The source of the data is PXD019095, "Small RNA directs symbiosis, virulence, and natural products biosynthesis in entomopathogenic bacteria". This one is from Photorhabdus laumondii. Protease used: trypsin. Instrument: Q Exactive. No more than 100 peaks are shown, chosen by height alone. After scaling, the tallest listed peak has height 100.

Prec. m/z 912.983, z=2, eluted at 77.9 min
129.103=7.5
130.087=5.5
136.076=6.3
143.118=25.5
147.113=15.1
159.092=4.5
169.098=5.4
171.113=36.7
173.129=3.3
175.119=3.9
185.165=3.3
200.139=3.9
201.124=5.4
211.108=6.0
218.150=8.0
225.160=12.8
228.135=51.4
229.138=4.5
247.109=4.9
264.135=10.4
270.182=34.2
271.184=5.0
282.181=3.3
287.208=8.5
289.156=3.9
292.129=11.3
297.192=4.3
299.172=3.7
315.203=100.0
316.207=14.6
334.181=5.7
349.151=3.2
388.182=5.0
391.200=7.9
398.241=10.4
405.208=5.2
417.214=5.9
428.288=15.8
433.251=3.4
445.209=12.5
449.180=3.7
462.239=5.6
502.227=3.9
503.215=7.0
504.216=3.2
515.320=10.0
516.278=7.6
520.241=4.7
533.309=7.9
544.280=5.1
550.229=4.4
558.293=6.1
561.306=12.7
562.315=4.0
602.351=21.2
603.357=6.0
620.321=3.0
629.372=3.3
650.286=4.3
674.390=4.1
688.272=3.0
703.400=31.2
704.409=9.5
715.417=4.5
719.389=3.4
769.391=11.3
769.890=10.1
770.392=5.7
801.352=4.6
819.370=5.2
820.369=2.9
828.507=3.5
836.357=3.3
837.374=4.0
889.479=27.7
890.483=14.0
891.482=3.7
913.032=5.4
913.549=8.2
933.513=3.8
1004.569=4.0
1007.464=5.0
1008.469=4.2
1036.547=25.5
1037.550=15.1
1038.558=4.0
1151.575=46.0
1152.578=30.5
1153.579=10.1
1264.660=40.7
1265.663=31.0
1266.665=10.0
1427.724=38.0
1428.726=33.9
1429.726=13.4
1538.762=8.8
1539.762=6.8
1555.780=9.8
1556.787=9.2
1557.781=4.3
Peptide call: GLVQYLDFWTSSLPAK - secure
Mods: none
Intensity explained: 83%
Bond coverage: 14 of 15
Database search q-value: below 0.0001
Organism: Photorhabdus laumondii
Marked peaks:
y1-H2O	129.103
y1-NH3	130.087
imm(Y)	136.076
a2	143.118
y1	147.113
imm(W)	159.092
int(PA)	169.098
b2	171.113
y2-H2O	200.139
y2-NH3	201.124
y2	218.150
int(VQ)	228.135
int(VQ)+i	229.138
int(QY-CO)	264.135
b3	270.182
b3+i	271.184
int(LPA)	282.181
int(QY)	292.129
y3-H2O	297.192
y3	315.203
y3+i	316.207
int(VQY)	391.200
b4	398.241
int(QYL)	405.208
y4	428.288
int(DFW)	449.180
y5	515.320
int(QYLD)	520.241
a5	533.309
b5-NH3	544.280
int(DFWT)	550.229
b5	561.306
b5+i	562.315
y6	602.351
y6+i	603.357
b6	674.390
y7	703.400
y7+i	704.409
y13-H2O^2	769.391
y13-H2O^2+i	769.890
y13-H2O^2+2i	770.392
y8	889.479
y8+i	890.483
y8+2i	891.482
y9	1036.547
y9+i	1037.550
y9+2i	1038.558
y10	1151.575
y10+i	1152.578
y10+2i	1153.579
y11	1264.660
y11+i	1265.663
y11+2i	1266.665
y12	1427.724
y12+i	1428.726
y12+2i	1429.726
y13-NH3	1538.762
y13-NH3+i	1539.762
y13	1555.780
y13+i	1556.787
y13+2i	1557.781